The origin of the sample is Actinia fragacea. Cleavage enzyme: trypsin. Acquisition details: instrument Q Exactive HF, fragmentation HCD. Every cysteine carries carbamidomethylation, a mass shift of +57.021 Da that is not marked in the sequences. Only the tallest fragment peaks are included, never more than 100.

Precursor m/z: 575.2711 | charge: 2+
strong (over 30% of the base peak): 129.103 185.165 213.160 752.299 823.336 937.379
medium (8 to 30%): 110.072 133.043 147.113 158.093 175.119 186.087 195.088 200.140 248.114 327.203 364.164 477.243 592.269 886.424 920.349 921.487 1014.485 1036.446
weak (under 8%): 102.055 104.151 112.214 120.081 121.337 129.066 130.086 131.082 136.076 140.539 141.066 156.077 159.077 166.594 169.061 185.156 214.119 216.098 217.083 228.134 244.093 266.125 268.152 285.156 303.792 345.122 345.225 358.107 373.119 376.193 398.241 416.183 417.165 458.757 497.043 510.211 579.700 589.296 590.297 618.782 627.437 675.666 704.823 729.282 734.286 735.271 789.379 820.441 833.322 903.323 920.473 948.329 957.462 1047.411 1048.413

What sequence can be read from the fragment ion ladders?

From precursor m/z 575.2711 and charge 2+, the neutral mass comes to 1148.528 Da.

y fragments, read from the C-terminus, starting with one water and one proton (19.018):
y1 175.119: +156.101 = R
y3 376.193: +201.074 = possibly N + S (order not shown)
y4 477.243: +101.050 = T
y5 592.269: +115.026 = D
y6 752.299: +160.030 = C(+57.02)
y7 823.336: +71.037 = A
y8 937.379: +114.043 = N
y9 1036.446: +99.067 = V
From the end of the y ladder to the whole peptide (MH+): 113.09 = L/I

From the N-terminus, the b series, with one proton (1.007) as its origin:
b2 213.160: +212.153 = possibly L/I + V (order not shown)
b3 327.203: +114.043 = N
b4 398.241: +71.038 = A

Together the steps give LVNACDT[201.074 Da]R, with each open stretch written as its mass. L stands for leucine or isoleucine, which have the same mass.

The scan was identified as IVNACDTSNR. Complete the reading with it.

201.074: SN, 201.075 by calculation
Total: 1148.524 Da calculated, 1148.528 Da from the precursor.

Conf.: 99%
Fragment matches:
y1+	175.12
y3+	376.19
y4+	477.24
y5+	592.27
y6+	752.30
y7+	823.34
y8+	937.38
y9+	1036.45
b2+	213.16
b3+	327.20
b4+	398.24
y1-NH3+	158.09
y6-H2O+	734.29
y6-NH3+	735.27
y8-NH3+	920.35
y9-NH3++	510.21
a2+	185.17
internal NA	186.09
internal VN	214.12
internal DT	217.08
internal VNA	285.16
C(cam) immonium	133.04